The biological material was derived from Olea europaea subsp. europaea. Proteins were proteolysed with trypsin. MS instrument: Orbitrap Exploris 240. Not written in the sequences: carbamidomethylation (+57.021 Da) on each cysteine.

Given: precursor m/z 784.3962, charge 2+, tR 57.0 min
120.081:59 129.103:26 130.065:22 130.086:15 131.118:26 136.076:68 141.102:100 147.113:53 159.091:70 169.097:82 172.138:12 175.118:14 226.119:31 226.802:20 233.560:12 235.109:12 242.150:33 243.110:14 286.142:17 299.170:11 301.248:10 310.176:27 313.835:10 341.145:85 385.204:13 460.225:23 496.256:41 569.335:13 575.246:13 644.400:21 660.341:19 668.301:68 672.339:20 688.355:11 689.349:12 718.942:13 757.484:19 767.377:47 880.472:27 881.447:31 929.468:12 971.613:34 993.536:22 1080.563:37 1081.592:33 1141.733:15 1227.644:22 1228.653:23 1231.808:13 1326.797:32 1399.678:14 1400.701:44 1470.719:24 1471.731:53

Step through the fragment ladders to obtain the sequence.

The 2+ precursor at m/z 784.3962 corresponds to a neutral mass of 1566.778 Da.

y fragments, read from the C-terminus, starting with one water and one proton (19.018):
y1 147.113: +128.095 = K
y2 310.176: +163.063 = Y
y3 496.256: +186.080 = W
y5 668.301: +172.045 = tentatively D + G, order unknown
y6 767.377: +99.076 = V
y7 880.472: +113.095 = L/I
y 1227.644: +347.172 = a stretch of undetermined residues
y 1399.678: +172.034 = tentatively D + G, order unknown
y 1470.719: +71.041 = A
Last y ion to whole peptide (MH+): 97.07 = P

Beginning at a proton (1.007), read the b ions from the N-terminus:
b2 169.097: +168.090 = tentatively A + P, order unknown
b3 226.119: +57.022 = G
b4 341.145: +115.026 = D
b6 575.246: +234.101 = tentatively A + Y, or F + S, or H + P, order unknown

b 575.246 plus y 880.472 differs from the neutral mass plus two protons by 113.07 = L/I

Reading, N- to C-terminus: PAGD{234.101}LLV{172.045}WYK (unresolved stretches are given as masses). Each L may be isoleucine.

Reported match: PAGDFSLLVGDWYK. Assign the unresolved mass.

FS accounts for the 234.101 gap (calc. 234.100).
GD accounts for the 172.045 gap (calc. 172.048).
Total: 1566.772 Da calculated, 1566.778 Da from the precursor.

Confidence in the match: 0.99
Fragment annotation: 120.081 -> Imm-F, 129.103 -> y1-H2O, 130.086 -> y1-NH3, 136.076 -> Imm-Y, 141.102 -> a2, 147.113 -> y1, 159.091 -> Imm-W, 169.097 -> b2, 226.119 -> b3, 235.109 -> int(FS), 310.176 -> y2, 341.145 -> b4, 496.256 -> y3, 575.246 -> b6, 668.301 -> y5, 767.377 -> y6, 880.472 -> y7, 993.536 -> y8, 1080.563 -> y9, 1227.644 -> y10, 1228.653 -> y10 isotope, 1399.678 -> y12, 1470.719 -> y13